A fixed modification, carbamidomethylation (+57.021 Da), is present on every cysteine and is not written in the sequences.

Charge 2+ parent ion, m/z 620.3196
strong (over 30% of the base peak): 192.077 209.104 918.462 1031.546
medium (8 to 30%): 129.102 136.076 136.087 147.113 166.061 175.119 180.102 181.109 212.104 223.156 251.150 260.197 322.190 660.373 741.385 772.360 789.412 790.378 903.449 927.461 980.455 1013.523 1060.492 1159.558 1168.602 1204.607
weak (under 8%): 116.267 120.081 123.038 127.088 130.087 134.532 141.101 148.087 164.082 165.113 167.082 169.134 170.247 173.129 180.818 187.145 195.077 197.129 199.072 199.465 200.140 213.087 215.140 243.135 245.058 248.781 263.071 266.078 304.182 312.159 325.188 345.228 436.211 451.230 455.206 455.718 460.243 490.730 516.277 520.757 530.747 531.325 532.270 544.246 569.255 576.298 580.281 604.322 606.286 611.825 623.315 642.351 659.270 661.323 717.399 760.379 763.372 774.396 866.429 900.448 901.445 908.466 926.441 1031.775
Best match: AHLEEERDLK (confidence 0.99)
Modifications: none | Formula: C52H86N16O19 | Intensity explained: 54% | Cleavages seen: 8 of 9 | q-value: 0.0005 | Order not shown by the fragments: R7-D8
Fragment assignments:
y1+: 147.113
y2+: 260.197
y4+: 531.325
y5+: 660.373
y6+: 789.412
y7+: 918.462
y8+: 1031.546
y8++: 516.277
y9+: 1168.602
b2+: 209.104
b3+: 322.190
b4+: 451.230
b5+: 580.281
b8+: 980.455
b8++: 490.730
y1-H2O+: 129.102
y1-NH3+: 130.087
y5-H2O+: 642.351
y7-H2O+: 900.448
y7-NH3+: 901.445
y8-H2O+: 1013.523
y9-NH3++: 576.298
b3-H2O+: 304.182
a2+: 181.109
int. LE-CO: 215.140
int. HL-CO: 223.156
int. LE: 243.135
int. HL: 251.150

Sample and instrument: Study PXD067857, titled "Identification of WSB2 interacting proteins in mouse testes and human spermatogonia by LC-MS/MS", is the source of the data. Species listed for the study: Homo sapiens and Mus musculus. Experimental condition: material: testis lysate; treatment: anti-WSB2 pull-down. The protease used was trypsin. The peptides were measured on Orbitrap Fusion Lumos. Note that fragments of known charge are reported as if singly charged.